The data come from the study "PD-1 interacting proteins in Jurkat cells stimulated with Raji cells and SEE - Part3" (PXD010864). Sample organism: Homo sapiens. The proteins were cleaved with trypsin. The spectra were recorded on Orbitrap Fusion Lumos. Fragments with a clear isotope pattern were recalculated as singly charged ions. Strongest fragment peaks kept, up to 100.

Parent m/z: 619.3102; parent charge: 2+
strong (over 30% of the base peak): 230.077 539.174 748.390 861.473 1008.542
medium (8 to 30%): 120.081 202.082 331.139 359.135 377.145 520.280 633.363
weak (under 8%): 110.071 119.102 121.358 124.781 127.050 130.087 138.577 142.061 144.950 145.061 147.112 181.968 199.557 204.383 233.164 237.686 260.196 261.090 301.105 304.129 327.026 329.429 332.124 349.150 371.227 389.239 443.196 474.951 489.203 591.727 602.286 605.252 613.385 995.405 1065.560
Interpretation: [Carbamidomethyl]-DGFIDLMELK, 0.55; alternatively D[Carbamidomethyl]GFIDLMELK, 0.30
Measured neutral mass: 1236.606 Da
Fragment matches under the best match:
y7: 861.473
y6: 748.390
b2: 230.077
y8: 1008.542
imm(F): 120.081
a2: 202.082
y5: 633.363
b3: 377.145
y4: 520.280
b3-H2O: 359.135
y2: 260.196
y1: 147.112
y3: 389.239
a1: 145.061
DLME internal: 489.203
b5: 605.252
y3-H2O: 371.227
ME internal: 261.090
a3: 349.150
y9: 1065.560
y1-NH3: 130.087